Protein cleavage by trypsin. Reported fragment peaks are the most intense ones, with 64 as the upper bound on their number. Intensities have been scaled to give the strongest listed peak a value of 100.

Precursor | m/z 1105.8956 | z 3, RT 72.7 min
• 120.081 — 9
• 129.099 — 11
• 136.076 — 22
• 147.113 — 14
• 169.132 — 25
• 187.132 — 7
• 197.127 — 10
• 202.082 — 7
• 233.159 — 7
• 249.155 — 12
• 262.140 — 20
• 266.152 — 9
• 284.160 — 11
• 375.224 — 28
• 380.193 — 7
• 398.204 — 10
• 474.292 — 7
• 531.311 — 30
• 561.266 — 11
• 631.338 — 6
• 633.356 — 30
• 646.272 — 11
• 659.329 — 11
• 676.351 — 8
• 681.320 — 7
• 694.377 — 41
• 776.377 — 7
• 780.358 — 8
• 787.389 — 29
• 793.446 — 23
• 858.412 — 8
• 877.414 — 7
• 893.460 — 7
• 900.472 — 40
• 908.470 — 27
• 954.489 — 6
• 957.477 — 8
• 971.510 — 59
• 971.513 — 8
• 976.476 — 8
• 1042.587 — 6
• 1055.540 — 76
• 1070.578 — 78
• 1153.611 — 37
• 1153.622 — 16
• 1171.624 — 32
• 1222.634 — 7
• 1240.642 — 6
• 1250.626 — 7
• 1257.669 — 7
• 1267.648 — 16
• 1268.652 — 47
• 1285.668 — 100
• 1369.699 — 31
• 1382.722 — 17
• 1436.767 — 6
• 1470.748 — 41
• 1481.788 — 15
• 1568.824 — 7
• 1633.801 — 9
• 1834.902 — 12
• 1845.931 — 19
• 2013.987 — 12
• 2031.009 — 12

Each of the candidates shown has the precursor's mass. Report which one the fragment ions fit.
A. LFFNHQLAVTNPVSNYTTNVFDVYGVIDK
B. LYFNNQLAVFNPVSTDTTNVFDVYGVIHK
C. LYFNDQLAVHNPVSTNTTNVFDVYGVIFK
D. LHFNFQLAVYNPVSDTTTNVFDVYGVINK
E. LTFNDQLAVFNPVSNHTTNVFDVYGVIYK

The peptide is LFFNHQLAVTNPVSNYTTNVFDVYGVIDK (A).

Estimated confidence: 99%
Peak identities: [(120.08, "imm(F)"), (136.08, "imm(Y)"), (147.11, "y1"), (169.13, "int PV-CO"), (197.13, "int PV"), (202.08, "int SN"), (262.14, "y2"), (266.15, "int PVS-H2O"), (284.16, "int PVS"), (375.22, "y3"), (398.20, "int NPVS"), (474.29, "y4"), (531.31, "y5"), (561.27, "int PVSNY"), (631.34, "a5"), (659.33, "b5"), (676.35, "y12-H2O++"), (694.38, "y6"), (787.39, "b6"), (793.45, "y7"), (900.47, "b7"), (908.47, "y8"), (954.49, "b8-NH3"), (971.51, "b8"), (1042.59, "a9"), (1055.54, "y9"), (1070.58, "b9"), (1153.61, "b10-H2O"), (1171.62, "b10"), (1257.67, "a11"), (1267.65, "b11-H2O"), (1268.65, "y11"), (1285.67, "b11"), (1369.70, "y12"), (1382.72, "b12"), (1470.75, "y13"), (1481.79, "b13"), (1568.82, "b14"), (1633.80, "y14"), (1845.93, "b16"), (2013.99, "y18-NH3"), (2031.01, "y18")]